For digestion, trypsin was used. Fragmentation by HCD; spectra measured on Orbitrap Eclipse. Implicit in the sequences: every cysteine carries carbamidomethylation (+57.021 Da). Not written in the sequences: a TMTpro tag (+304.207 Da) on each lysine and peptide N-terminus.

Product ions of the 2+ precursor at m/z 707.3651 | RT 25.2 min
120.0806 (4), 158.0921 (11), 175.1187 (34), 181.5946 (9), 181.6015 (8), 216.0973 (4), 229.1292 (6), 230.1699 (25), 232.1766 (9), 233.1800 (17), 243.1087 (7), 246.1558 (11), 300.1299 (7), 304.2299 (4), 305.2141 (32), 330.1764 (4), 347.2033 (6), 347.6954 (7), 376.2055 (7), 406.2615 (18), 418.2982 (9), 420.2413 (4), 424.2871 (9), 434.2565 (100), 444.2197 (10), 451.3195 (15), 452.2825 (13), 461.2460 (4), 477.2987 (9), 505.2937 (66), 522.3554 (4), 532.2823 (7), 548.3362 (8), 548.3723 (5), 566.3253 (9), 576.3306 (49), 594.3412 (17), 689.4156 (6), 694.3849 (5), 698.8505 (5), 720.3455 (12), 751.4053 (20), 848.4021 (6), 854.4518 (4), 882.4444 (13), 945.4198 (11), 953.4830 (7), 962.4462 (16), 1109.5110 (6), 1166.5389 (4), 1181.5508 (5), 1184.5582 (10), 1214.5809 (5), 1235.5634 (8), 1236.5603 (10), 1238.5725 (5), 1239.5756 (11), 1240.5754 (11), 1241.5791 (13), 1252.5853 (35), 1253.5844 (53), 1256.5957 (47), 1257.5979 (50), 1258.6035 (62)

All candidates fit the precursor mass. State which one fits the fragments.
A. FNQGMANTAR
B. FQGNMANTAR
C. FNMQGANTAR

A

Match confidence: confident
Matched peaks: {"120.0806": "immonium F", "158.0921": "y1-NH3", "175.1187": "y1", "229.1292": "y2-NH3", "246.1558": "y2", "300.1299": "int(NQG)", "305.2141": "whole tag", "330.1764": "y3-NH3", "347.2033": "y3", "424.2871": "a1", "444.2197": "y4-NH3", "452.2825": "b1", "461.2460": "y4", "532.2823": "y5", "566.3253": "b2", "694.3849": "b3", "698.8505": "parent-NH3++", "720.3455": "y7", "751.4053": "b4", "848.4021": "y8", "854.4518": "a5", "882.4444": "b5", "945.4198": "y9-NH3", "953.4830": "b6", "962.4462": "y9"}